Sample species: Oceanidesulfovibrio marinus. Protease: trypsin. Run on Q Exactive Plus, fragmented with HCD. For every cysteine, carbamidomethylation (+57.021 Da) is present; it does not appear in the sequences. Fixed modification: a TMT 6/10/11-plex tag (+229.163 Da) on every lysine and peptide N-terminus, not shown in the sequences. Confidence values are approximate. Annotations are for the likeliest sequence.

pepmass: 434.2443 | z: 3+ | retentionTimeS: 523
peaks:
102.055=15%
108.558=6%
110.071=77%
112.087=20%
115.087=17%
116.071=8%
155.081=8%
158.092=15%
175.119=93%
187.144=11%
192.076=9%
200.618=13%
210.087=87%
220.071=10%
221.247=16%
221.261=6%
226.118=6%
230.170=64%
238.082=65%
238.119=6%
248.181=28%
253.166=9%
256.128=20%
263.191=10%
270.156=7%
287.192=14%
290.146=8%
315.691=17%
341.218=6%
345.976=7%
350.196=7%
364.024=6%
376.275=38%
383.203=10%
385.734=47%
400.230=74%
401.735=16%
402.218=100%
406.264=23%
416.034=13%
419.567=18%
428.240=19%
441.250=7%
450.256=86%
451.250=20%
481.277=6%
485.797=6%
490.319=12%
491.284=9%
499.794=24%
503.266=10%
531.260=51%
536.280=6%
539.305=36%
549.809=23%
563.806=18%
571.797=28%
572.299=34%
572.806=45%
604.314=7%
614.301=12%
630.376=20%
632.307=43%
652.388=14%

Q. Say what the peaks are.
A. 102.055 [immonium E], 112.087 [immonium R-NH3], 158.092 [y(1)-NH3+], 175.119 [y(1)+], 200.618 [y(3)++], 226.118 [internal PQ], 230.170 [cleaved tag], 270.156 [y(4)-NH3++], 287.192 [b(1)+], 383.203 [y(3)-NH3+], 385.734 [y(6)++], 400.230 [y(3)+], 402.218 [b(2)+], 428.240 [prec-H2O+++], 441.250 [y(7)-H2O++], 450.256 [y(7)++], 451.250 [b(6)++], 503.266 [a(3)+], 531.260 [b(3)+], 539.305 [y(4)-NH3+], 563.806 [b(8)++], 604.314 [a(4)+], 614.301 [b(4)-H2O+], 632.307 [b(4)+], 652.388 [y(5)-NH3+]

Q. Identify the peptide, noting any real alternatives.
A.
#1 GDETIRPQR [99%]